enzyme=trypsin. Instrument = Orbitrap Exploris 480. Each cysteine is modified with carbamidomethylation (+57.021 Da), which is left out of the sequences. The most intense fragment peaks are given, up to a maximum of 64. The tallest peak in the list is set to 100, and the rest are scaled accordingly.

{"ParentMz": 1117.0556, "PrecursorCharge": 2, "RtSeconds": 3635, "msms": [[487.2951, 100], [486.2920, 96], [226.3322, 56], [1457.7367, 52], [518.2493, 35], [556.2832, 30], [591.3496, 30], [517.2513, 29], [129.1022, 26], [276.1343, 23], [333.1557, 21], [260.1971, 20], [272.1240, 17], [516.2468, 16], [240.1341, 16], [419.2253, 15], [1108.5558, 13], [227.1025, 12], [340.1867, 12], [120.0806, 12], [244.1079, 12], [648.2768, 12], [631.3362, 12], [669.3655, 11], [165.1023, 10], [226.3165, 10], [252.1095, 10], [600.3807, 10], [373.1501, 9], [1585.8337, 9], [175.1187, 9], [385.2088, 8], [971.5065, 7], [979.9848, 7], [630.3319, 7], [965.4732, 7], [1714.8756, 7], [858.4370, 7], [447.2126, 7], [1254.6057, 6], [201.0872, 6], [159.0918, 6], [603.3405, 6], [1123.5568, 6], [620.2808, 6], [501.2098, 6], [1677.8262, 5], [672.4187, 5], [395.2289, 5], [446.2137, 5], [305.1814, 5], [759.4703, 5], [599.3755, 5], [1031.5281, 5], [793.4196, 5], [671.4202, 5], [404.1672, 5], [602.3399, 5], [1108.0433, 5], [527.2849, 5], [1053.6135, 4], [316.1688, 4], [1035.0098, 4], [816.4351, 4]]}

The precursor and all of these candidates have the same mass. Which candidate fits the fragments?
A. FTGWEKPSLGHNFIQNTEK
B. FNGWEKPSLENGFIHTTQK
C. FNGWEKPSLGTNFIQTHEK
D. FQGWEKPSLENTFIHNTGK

It's D: FQGWEKPSLENTFIHNTGK. Matched ions (b and y): 0 for A, 1 for B, 0 for C and 14 for D.

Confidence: very high, 99%
Peak assignments:
  120.0806 immonium F
  129.1022 y1-H2O+
  159.0918 immonium W
  276.1343 b2+
  305.1814 y3+
  333.1557 b3+
  373.1501 internal GWE
  419.2253 y4+
  501.2098 internal QGWE
  556.2832 y5+
  620.2808 a5+
  648.2768 b5+
  669.3655 y6+
  793.4196 y14++
  816.4351 y7+
  1031.5281 y9+
  1108.0433 precursor-H2O++
  1457.7367 y13+
  1585.8337 y14+
  1677.8262 b14+
  1714.8756 y15+